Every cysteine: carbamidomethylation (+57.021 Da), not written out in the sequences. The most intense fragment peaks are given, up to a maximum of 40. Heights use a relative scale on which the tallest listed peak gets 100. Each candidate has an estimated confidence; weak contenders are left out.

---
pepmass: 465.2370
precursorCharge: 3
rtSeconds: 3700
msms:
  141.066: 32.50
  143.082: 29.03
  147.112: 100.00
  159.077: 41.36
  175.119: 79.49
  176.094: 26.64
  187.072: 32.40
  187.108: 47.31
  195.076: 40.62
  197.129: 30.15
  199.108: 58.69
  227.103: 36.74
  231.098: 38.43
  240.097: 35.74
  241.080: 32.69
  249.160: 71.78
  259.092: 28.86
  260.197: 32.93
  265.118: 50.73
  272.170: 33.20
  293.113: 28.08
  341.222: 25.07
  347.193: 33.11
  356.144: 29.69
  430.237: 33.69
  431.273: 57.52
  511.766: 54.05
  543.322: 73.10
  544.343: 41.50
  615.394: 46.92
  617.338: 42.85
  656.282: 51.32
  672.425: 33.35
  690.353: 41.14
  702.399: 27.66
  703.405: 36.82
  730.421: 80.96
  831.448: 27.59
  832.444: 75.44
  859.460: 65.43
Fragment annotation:
175.119 → y1
431.273 → y3
615.394 → y5
730.421 → y6
859.460 → y7
430.237 → y7^2
511.766 → y8^2
259.092 → b2
241.080 → b2-18
231.098 → a2
Proposed peptide: EELYEDAIQKR [firm, 99%]
Modified residues: none; Theoretical neutral mass: 1392.6885 Da; Intensity explained: 29%; Bonds covered: 7 of 10; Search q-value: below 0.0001; Source protein: Peroxisomal acyl-coenzyme A oxidase 2 (Acox2, P97562); Location: 74-84; Precursor neutral mass: 1392.689 Da; Order taken from the database: A7-I8, Q9-K10

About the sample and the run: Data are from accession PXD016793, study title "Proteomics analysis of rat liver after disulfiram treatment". Sample origin: Rattus norvegicus. Experimental condition: strain: Sprague-Dawley; material: liver; treatment: none (standard diet alone); dose: 0 mg/kg body weight; medium: standard diet; time: 12 weeks. The peptides result from digestion with trypsin. The instrument was Q Exactive, and the fragmentation method was HCD.